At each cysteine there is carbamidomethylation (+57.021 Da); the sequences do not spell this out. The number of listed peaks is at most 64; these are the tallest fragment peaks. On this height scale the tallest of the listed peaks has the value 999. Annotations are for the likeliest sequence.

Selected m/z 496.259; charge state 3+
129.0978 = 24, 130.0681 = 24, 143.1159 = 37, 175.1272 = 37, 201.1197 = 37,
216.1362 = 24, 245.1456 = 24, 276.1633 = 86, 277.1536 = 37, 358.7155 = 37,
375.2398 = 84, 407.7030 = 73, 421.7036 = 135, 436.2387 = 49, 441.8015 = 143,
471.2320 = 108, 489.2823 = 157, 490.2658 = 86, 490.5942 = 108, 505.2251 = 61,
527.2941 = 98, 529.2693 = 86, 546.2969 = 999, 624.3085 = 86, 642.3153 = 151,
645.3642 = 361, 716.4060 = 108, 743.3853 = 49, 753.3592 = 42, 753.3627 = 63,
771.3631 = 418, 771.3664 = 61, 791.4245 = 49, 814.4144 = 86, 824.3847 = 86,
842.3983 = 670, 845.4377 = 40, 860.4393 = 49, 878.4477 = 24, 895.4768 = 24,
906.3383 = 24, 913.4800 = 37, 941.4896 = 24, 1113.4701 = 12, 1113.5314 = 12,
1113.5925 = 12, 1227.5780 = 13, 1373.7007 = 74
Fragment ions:
276.1633	y_2+ +TR
375.2398	y_3+ +V
489.2823	y_4+ +N
245.1456	y_4++
546.2969	y_5+ +G
645.3642	y_6+ +V
716.4060	y_7+ +A
845.4377	y_8+ +E
527.2941	b_4+
642.3153	b_5+ +D
771.3631	b_6+ +E
842.3983	b_7+ +A
421.7036	b_7++
471.2320	b_8++ +V
529.2693	y_5-NH3+
624.3085	b_5-H2O+
753.3592	b_6-H2O+
824.3847	b_7-H2O+
Candidate: ERQLDEAVGNVTR [near certain, 99%]
Mods: none
Explained intensity: 73%
Cleavages seen: 8 of 12
Observed mass: 1485.755 Da
Order not fixed by the main ion series: E1-L4, T12-R13

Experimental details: Derived from Sus scrofa domesticus. Digestion was done with trypsin. Tandem mass spectra were obtained on TripleTOF 5600.